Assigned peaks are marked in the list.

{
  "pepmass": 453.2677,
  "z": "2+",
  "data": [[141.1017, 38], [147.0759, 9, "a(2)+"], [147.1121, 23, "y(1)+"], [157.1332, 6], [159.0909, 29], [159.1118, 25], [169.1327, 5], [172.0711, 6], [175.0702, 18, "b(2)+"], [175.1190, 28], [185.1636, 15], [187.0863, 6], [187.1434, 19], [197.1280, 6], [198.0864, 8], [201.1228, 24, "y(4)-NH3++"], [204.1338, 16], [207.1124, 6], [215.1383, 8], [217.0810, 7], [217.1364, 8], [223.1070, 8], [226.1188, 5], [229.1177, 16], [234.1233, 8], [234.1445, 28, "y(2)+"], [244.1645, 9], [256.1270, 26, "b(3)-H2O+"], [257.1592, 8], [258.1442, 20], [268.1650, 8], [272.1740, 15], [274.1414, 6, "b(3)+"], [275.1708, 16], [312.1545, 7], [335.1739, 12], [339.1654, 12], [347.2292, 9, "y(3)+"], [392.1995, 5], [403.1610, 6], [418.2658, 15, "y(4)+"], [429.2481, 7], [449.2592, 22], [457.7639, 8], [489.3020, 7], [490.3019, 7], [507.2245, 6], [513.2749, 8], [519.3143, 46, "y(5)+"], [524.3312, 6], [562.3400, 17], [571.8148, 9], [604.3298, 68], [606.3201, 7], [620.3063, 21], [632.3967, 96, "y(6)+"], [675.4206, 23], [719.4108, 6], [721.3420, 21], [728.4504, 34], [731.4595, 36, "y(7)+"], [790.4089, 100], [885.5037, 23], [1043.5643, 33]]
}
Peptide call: SSVLTAISK (99%)
Modified residues: none | Error: -2.3 ppm | Explained intensity: 29% | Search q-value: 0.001 | Organism: Homo sapiens | Neutral mass: 904.521 Da | Order not fixed by the main ion series: none

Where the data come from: The sample was prepared from Homo sapiens. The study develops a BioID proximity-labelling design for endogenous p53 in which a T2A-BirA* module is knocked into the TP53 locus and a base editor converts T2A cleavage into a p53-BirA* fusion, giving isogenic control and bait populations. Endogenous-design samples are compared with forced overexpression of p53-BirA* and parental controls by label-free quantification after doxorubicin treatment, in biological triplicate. Conditions of this sample: strain: HCT116; material: cells; treatment: doxorubicin and biotin; dose: doxorubicin 1 µM; biotin 50 µM; time: 24 h; medium: McCoy's 5A with dialyzed FBS; extract: streptavidin enrichment of biotinylated proteins. Digestion of the proteins employed trypsin. Source instrument: Q Exactive. The software merged each recognised isotope cluster into one peak at charge 1.